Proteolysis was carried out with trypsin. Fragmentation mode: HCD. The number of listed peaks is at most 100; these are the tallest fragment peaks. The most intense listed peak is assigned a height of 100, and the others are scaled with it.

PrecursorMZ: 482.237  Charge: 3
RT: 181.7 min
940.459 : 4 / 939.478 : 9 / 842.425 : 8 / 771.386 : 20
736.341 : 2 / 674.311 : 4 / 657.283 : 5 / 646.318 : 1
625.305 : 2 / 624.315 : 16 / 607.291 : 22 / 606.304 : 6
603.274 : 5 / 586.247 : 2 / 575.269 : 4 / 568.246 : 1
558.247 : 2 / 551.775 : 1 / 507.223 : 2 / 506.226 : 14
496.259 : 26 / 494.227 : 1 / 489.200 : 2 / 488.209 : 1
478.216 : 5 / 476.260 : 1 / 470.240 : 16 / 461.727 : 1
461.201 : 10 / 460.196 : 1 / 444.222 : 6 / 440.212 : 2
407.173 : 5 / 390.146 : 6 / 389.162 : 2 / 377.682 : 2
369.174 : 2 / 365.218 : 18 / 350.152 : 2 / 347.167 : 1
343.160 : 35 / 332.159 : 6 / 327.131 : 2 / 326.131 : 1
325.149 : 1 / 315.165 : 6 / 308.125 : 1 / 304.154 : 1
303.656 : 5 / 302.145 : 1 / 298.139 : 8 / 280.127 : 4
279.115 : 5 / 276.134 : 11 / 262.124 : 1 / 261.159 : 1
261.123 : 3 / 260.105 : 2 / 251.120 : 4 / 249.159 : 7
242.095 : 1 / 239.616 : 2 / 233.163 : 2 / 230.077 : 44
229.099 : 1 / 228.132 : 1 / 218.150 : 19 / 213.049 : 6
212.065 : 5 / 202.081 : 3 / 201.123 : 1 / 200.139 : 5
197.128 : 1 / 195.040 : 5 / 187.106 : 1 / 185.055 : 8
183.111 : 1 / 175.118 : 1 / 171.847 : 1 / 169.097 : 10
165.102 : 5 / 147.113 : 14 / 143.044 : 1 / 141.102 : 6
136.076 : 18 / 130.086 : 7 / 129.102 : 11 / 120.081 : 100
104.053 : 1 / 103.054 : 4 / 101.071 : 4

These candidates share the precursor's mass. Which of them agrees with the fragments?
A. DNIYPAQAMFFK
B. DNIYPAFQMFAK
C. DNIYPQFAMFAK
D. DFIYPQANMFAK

(B)
b and y ions with a match: 11 for A, 16 for B, 13 for C and 5 for D.

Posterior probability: 99%
Fragment assignments: [(101.07, "Imm-Q"), (104.05, "Imm-M"), (120.08, "Imm-F"), (129.10, "y1-H2O"), (130.09, "y1-NH3"), (136.08, "Imm-Y"), (141.10, "internal PA-CO"), (147.11, "y1"), (169.10, "internal PA"), (183.11, "y3++"), (200.14, "y2-H2O"), (201.12, "y2-NH3"), (202.08, "a2"), (212.07, "b2-H2O"), (213.05, "b2-NH3"), (218.15, "y2"), (228.13, "internal NI"), (230.08, "b2"), (251.12, "internal MF-CO"), (260.11, "internal QM"), (261.12, "internal YP"), (276.13, "internal FQ"), (279.12, "internal MF"), (304.15, "y5-NH3++"), (315.17, "a3"), (325.15, "b3-H2O"), (326.13, "b3-NH3"), (332.16, "internal YPA"), (343.16, "b3"), (350.15, "internal MFA"), (365.22, "y3"), (377.68, "y6-NH3++"), (407.17, "internal FQM"), (444.22, "internal PAFQ"), (461.73, "y8-NH3++"), (470.24, "y8++"), (488.21, "b4-H2O"), (489.20, "b4-NH3"), (496.26, "y4"), (506.23, "b4"), (551.78, "y9++"), (575.27, "internal PAFQM"), (586.25, "b5-NH3"), (603.27, "b5"), (607.29, "y5-NH3"), (624.32, "y5"), (646.32, "a6"), (657.28, "b6-NH3"), (674.31, "b6"), (771.39, "y6"), (842.43, "y7"), (939.48, "y8")]